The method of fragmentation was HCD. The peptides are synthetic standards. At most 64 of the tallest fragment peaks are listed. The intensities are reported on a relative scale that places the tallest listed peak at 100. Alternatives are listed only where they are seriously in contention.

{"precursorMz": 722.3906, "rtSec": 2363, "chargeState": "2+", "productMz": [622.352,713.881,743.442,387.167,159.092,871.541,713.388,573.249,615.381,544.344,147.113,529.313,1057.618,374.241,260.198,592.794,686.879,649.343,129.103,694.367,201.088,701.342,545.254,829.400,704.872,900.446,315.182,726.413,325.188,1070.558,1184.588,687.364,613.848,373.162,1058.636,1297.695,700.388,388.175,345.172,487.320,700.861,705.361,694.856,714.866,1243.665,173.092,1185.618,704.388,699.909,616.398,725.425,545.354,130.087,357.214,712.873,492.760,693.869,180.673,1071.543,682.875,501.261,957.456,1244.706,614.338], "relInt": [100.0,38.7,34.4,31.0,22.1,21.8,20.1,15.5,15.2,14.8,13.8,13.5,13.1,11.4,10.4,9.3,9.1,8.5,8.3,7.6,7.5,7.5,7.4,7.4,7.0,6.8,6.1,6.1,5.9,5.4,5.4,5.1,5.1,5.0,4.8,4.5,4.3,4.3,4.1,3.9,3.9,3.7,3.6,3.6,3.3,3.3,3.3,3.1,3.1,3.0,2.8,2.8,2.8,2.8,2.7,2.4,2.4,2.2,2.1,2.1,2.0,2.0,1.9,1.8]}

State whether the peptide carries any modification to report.
No, nothing to report.

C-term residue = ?
Lysine [K].

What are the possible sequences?
AEWWKQAGLNLK
Estimated confidence: very strong

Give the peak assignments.
147.113 (y1 +K) | 260.198 (y2 +L) | 374.241 (y3 +N) | 487.320 (y4 +L) | 544.344 (y5 +G) | 615.381 (y6 +A) | 743.442 (y7 +Q) | 871.541 (y8 +K) | 1057.618 (y9 +W) | 529.313 (y9++) | 622.352 (y10++ +W) | 686.879 (y11++ +E) | 201.088 (b2 +AE) | 387.167 (b3 +W) | 573.249 (b4 +W) | 701.342 (b5 +K) | 829.400 (b6 +Q) | 900.446 (b7 +A) | 957.456 (b8 +G) | 1070.558 (b9 +L) | 1184.588 (b10 +N) | 592.794 (b10++) | 649.343 (b11++ +L) | 129.103 (y1-H2O) | 130.087 (y1-NH3) | 357.214 (y3-NH3) | 726.413 (y7-NH3) | 613.848 (y10-NH3++) | 173.092 (a2) | 545.254 (a4) | 713.388 (parent-H2O++) | 713.881 (parent-NH3++) | 315.182 (int WK) | 501.261 (int WWK) | 159.092 (immonium W)

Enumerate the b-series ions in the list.
b2, b3, b4, b5, b6, b7, b8, b9, b10 and b11.

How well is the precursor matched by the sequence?
The calculated m/z comes out at 722.3908, for an error of -0.3 ppm.

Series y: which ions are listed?
y1, y2, y3, y4, y5, y6, y7, y8, y9, y10 and y11.

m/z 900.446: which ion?
The peak at m/z 900.446 is assigned to b7, which represents the first 7 residues (AEWWKQA), charge 1+.